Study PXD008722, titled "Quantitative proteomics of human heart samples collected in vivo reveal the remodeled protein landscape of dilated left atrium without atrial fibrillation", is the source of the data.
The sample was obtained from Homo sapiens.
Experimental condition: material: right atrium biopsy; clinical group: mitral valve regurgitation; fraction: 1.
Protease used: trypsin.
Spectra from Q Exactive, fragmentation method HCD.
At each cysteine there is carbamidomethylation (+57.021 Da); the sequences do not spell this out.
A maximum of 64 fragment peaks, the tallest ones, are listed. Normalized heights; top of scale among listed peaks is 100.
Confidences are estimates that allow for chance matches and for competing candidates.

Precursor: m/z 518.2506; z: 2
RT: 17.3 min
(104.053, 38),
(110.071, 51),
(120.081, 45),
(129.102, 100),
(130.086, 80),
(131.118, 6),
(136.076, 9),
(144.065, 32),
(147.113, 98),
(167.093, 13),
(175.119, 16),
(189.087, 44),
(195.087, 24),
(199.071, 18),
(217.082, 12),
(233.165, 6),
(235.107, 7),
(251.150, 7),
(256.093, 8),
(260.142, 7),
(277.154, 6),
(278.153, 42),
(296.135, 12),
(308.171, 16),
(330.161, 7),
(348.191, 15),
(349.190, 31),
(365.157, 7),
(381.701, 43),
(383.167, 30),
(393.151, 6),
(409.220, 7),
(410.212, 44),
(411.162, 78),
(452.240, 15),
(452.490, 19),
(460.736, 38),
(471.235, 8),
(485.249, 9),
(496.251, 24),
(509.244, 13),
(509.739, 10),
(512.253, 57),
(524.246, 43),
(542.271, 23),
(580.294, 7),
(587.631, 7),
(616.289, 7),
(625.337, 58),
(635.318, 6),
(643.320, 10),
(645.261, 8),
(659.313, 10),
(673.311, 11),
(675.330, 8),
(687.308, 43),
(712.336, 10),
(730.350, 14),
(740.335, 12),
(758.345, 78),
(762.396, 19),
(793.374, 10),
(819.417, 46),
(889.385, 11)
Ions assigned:
ion	m/z
immonium M	104.053
immonium H	110.071
y1-H2O	129.102
y1-NH3	130.086
immonium Y	136.076
y1	147.113
int GH-CO	167.093
a2	189.087
int GH	195.087
b2-H2O	199.071
b2	217.082
int YA	235.107
int HI	251.150
b3-H2O	256.093
y2-H2O	260.142
int IY	277.154
y2	278.153
int TGH	296.135
int GHI	308.171
int IYA	348.191
y3	349.190
y6++	381.701
a4	383.167
b4-H2O	393.151
int TGHI	409.220
y7++	410.212
b4	411.162
y8++	460.736
int GHIY	471.235
int HIYA	485.249
a5	496.251
precursor-H2O++	509.244
precursor-NH3++	509.739
y4	512.253
b5	524.246
y5	625.337
a6	659.313
b6	687.308
a7	730.350
b7-H2O	740.335
b7	758.345
y6	762.396
y7	819.417
b8	889.385
Proposed peptide: DTGHIYAMK
Match confidence: 99%
Modified residues: none | Formula: C45H70N12O14S | Share of listed intensity explained: 84% | Backbone bonds with an ion: 8 of 8 | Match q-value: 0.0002 | Source protein: Serine/threonine-protein kinase 38-like (STK38L, Q9Y2H1) | Species: Homo sapiens | Neutral mass: 1034.487 Da